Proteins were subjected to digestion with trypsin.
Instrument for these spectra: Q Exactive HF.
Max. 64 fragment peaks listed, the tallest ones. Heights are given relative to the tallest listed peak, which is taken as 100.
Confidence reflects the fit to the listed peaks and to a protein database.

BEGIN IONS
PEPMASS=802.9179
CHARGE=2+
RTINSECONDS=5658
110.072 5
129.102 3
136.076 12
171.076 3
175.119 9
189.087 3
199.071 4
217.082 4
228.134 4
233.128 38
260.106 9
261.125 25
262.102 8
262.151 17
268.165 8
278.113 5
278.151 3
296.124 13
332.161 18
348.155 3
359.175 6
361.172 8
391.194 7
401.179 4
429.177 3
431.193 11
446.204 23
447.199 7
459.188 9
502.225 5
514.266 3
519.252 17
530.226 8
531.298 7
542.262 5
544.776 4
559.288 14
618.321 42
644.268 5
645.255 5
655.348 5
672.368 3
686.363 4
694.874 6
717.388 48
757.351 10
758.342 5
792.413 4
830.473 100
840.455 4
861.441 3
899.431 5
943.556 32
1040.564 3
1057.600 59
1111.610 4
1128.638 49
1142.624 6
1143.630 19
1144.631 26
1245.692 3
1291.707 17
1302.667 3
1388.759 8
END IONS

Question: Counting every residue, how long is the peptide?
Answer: Residue count: 14.

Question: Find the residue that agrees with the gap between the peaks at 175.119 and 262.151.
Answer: Between the peaks lies a gap of 87.032, matching serine (S), for which the residue mass is 87.032.

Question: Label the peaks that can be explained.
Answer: 175.119 [y1], 262.151 [y2], 391.194 [y3], 519.252 [y4], 618.321 [y5], 717.388 [y6], 830.473 [y7], 943.556 [y8], 1057.600 [y9], 1128.638 [y10], 1291.707 [y11], 1388.759 [y12], 694.874 [y12^2], 217.082 [b2], 502.225 [y4-NH3], 1111.610 [y10-NH3], 686.363 [y12-NH3^2], 199.071 [b2-H2O], 296.124 [b3-H2O], 459.188 [b4-H2O], 530.226 [b5-H2O], 644.268 [b6-H2O], 645.255 [b6-NH3], 757.351 [b7-H2O], 758.342 [b7-NH3], 189.087 [a2], 228.134 [internal-NI], 233.128 [internal-PY-CO], 261.125 [internal-PY], 332.161 [internal-PYA], 348.155 [internal-SPY], 446.204 [internal-PYAN], 559.288 [internal-PYANI], 672.368 [internal-PYANIL], 136.076 [Y immonium]

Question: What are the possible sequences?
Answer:
  ESPYANILVVQESR (99%)

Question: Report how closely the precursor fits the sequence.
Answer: m/z calculated: 802.9176. Resulting error: +0.4 ppm.

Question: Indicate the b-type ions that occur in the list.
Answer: b2.